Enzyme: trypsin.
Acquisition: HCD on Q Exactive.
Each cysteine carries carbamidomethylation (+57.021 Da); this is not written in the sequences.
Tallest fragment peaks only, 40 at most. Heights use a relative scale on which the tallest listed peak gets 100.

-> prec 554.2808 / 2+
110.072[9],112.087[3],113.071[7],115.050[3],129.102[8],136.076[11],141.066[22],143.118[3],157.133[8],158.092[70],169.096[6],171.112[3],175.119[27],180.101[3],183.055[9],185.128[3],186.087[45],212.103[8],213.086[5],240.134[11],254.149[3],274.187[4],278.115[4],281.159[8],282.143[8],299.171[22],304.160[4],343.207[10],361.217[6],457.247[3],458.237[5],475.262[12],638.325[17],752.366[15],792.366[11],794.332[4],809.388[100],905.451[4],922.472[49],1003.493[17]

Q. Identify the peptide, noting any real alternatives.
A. NALGNYNSVR (near certain)

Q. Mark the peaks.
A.
y1 175.119
y2 274.187
y3 361.217
y4 475.262
y5 638.325
y6 752.366
y7 809.388
y8 922.472
b2 186.087
b3 299.171
y3-H2O 343.207
y4-H2O 457.247
y4-NH3 458.237
y7-NH3 792.366
y8-NH3 905.451
b3-H2O 281.159
b3-NH3 282.143
a2 158.092
internal LG-CO 143.118
internal AL-CO 157.133
internal LG 171.112
internal AL 185.128
internal NY 278.115
R-NH3 immonium 112.087
Y immonium 136.076

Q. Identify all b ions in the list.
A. b2 and b3.

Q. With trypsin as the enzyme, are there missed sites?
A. No missed cleavages.